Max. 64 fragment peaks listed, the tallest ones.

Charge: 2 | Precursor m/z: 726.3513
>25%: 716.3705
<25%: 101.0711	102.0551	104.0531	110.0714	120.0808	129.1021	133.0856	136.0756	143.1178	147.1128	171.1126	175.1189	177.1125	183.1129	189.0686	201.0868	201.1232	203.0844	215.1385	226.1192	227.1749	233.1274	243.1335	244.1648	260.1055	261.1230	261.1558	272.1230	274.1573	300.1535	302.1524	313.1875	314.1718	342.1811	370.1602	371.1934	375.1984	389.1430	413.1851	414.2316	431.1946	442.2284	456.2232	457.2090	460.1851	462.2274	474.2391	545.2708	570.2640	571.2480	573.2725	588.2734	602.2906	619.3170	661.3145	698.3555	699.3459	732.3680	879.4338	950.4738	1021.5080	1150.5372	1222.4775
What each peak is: y1 (147.1128), y2 (261.1558), y3 (375.1984), y5 (619.3170), y6 (716.3705), y7 (879.4338), y8 (950.4738), y9 (1021.5080), y10 (1150.5372), b2 (189.0686), b3 (302.1524), b4 (431.1946), b6 (573.2725), y1-H2O (129.1021), y5-NH3 (602.2906), y6-NH3 (699.3459), b4-H2O (413.1851), a3 (274.1573), a6 (545.2708), GI-CO internal (143.1178), GI internal (171.1126), EA internal (201.0868), IE-CO internal (215.1385), YP-CO internal (233.1274), IE internal (243.1335), YP internal (261.1230), EAA internal (272.1230), GIE internal (300.1535), IEA internal (314.1718), PPF internal (342.1811), GIEA internal (371.1934), PPFN internal (456.2232), PPFNN internal (570.2640), imm E (102.0551), imm M (104.0531), imm F (120.0808), imm Y (136.0756)
Sequence: MGIEAAYPPFNNK [very high]
Theoretical neutral mass: 1450.6915 Da
Precursor error: -2.4 ppm
Bond coverage: 10 of 12
Measured neutral mass: 1450.688 Da
Residues whose order the peaks leave open: M1-G2, P9-F10

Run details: The protease used was trypsin. Instrument = Q Exactive.